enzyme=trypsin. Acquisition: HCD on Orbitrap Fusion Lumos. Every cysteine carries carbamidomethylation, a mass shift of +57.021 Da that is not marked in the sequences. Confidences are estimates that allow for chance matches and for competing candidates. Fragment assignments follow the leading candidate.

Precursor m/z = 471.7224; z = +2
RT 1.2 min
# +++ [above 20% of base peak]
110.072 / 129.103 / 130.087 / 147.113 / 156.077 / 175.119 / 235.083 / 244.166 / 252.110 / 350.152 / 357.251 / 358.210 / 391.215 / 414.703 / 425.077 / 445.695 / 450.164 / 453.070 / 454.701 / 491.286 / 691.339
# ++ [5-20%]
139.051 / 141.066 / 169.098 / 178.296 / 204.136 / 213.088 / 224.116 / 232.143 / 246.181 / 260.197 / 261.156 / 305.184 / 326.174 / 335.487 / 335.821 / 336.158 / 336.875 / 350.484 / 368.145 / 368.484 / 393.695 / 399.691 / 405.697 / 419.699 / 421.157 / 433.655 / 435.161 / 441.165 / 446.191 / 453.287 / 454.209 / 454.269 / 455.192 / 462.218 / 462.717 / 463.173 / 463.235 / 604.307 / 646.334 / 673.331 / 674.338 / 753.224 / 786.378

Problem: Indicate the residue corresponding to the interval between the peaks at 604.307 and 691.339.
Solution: The spacing comes out at 87.032. That corresponds to serine (S), residue mass 87.032.

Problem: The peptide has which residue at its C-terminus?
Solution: Arginine, i.e. R.

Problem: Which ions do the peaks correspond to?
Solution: [(175.12, "y1"), (604.31, "y5"), (691.34, "y6"), (414.70, "y7^2"), (252.11, "b2"), (673.33, "y6-H2O"), (405.70, "y7-H2O^2"), (235.08, "b2-NH3"), (224.12, "a2"), (462.72, "prec-H2O^2"), (110.07, "Imm-H")]

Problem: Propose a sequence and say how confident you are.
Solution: NHSENVSR - 0.95